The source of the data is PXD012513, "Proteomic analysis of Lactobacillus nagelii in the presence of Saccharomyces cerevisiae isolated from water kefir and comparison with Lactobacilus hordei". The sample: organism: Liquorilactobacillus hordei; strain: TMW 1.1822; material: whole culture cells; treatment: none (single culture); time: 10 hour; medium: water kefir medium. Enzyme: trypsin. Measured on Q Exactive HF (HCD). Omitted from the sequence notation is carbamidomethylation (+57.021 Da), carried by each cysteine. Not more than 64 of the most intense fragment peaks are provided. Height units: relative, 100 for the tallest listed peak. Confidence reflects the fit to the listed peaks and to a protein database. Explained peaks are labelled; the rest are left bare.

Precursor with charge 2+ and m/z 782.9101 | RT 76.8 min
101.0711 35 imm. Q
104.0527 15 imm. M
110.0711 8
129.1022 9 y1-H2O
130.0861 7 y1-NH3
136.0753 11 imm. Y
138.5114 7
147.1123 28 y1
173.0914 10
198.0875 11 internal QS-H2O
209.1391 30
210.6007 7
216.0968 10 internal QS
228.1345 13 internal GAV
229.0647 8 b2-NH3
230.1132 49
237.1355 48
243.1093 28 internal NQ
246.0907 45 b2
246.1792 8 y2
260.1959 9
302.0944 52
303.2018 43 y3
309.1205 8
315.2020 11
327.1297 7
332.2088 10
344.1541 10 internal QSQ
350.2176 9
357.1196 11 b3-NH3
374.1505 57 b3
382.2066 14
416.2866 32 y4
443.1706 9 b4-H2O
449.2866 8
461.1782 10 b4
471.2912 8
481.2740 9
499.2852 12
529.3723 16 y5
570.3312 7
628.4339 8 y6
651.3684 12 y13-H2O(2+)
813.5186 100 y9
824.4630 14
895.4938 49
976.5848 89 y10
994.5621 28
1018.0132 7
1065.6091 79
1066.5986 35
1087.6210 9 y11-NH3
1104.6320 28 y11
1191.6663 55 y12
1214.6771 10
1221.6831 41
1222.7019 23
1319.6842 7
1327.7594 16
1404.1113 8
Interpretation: MNQSQYGGAVLLGVK
Certainty: 99%
Mods: none | Precursor error: -1.4 ppm | Matched intensity: 53% | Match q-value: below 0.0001 | Species: Liquorilactobacillus hordei | Order taken from the database: M1-N2, G7-A9
Likely co-fragmented peptide: TAGLGVAVANAHELIK (2+), giving b2 173.09, b3 230.11, y2 260.20, b6 499.29, y7 824.46, y8 895.49, y9 994.56, y10 1065.61